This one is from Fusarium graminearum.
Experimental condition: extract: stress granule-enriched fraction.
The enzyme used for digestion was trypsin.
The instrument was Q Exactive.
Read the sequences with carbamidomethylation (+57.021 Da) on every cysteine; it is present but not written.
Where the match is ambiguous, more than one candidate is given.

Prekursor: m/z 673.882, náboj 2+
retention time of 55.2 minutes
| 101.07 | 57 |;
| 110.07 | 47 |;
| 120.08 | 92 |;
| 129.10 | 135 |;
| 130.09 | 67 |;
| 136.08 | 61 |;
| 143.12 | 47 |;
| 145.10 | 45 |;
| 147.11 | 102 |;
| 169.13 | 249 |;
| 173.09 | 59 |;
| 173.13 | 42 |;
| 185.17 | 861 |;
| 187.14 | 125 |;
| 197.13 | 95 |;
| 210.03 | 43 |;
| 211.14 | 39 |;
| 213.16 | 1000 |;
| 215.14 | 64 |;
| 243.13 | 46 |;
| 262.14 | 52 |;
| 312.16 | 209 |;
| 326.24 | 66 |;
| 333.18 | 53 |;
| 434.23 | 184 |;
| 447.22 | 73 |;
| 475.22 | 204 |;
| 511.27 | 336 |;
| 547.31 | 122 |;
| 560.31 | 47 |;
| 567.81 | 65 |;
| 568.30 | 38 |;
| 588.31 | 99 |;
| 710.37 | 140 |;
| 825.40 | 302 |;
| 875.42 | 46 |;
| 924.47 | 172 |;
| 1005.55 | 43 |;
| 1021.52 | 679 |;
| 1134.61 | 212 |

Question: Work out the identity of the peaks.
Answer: 129.10 is y1-H2O | 130.09 is y1-NH3 | 136.08 is immonium Y | 145.10 is internal-TA-CO | 147.11 is y1 | 169.13 is internal-PV-CO | 173.09 is internal-TA | 185.17 is a2 | 187.14 is internal-IT-CO | 197.13 is internal-PV | 211.14 is internal-LP | 213.16 is b2 | 215.14 is internal-IT | 262.14 is y2 | 312.16 is internal-PVD | 326.24 is b3 | 333.18 is y3 | 434.23 is y4 | 475.22 is internal-PVDY | 511.27 is y9 2+ | 547.31 is y5 | 567.81 is y10 2+ | 588.31 is internal-PVDYI | 710.37 is y6 | 825.40 is y7 | 924.47 is y8 | 1021.52 is y9 | 1134.61 is y10

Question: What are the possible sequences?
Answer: LVLPVDYITADK, probability 99%